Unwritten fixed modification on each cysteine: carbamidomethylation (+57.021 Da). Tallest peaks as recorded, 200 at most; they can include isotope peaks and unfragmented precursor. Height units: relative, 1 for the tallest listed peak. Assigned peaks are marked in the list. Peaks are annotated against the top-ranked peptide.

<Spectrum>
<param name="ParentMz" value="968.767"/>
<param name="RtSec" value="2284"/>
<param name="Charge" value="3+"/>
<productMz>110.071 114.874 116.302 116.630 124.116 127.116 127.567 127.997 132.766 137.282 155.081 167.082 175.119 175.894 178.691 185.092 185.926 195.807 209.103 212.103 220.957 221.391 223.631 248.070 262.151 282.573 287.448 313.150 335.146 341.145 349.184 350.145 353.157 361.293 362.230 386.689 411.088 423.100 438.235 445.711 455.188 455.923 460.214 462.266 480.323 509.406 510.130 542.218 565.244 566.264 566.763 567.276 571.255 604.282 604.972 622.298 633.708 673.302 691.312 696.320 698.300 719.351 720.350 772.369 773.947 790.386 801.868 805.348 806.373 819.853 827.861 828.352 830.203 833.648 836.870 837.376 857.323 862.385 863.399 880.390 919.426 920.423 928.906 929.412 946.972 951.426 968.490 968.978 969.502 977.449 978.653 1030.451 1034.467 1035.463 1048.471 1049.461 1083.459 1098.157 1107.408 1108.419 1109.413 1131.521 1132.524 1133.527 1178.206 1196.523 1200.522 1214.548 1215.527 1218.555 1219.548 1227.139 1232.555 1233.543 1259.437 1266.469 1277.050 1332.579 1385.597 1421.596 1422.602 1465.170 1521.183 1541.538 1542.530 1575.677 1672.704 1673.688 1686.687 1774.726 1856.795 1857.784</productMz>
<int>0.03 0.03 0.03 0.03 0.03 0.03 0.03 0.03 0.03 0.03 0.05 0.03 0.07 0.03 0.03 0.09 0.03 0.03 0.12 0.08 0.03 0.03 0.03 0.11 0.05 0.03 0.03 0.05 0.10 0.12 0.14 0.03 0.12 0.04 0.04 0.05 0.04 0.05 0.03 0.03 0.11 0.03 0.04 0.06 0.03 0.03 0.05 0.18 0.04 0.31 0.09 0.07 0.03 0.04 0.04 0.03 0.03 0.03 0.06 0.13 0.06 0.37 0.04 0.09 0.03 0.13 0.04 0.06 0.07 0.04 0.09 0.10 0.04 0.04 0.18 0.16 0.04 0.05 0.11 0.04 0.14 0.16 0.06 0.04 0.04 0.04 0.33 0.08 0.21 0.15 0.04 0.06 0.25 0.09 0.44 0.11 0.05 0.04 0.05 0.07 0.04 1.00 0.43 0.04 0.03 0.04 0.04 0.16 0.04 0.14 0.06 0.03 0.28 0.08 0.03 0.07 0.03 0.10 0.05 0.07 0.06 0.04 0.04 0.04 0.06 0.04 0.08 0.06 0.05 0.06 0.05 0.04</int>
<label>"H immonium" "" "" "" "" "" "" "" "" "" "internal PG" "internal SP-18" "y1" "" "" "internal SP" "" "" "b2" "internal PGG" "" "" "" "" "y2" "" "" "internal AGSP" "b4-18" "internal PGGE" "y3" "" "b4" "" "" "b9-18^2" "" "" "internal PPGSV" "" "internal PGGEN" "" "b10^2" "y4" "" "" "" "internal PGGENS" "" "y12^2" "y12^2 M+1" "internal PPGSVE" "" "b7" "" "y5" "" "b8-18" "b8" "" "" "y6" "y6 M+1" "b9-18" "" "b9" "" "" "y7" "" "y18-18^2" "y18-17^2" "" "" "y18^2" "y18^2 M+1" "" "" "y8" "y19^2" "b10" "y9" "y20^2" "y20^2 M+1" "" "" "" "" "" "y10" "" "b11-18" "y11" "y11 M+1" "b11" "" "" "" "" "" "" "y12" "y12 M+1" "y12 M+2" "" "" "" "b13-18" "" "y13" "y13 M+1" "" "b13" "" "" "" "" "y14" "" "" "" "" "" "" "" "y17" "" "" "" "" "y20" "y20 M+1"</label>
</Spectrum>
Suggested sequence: HAGSPPGSVEEPSPGGENSPGGGGSPCLSSR [99%]
Molecular formula: C117H182N38O47S | Share of listed intensity explained: 66% | Backbone bonds with an ion: 24 of 30 | Species: Homo sapiens | Residues whose order the peaks leave open: H1-A2, G3-S4, P5-G7, G15-E17

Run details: Species sampled: Homo sapiens. Sample conditions: clinical group: histologically normal; time: adult; material: testis; extract: basic reversed-phase peptide fractionation; method: basic reversed-phase fractionation, LTQ Orbitrap Elite; fraction: 17. The digesting enzyme was trypsin. The method of fragmentation was HCD.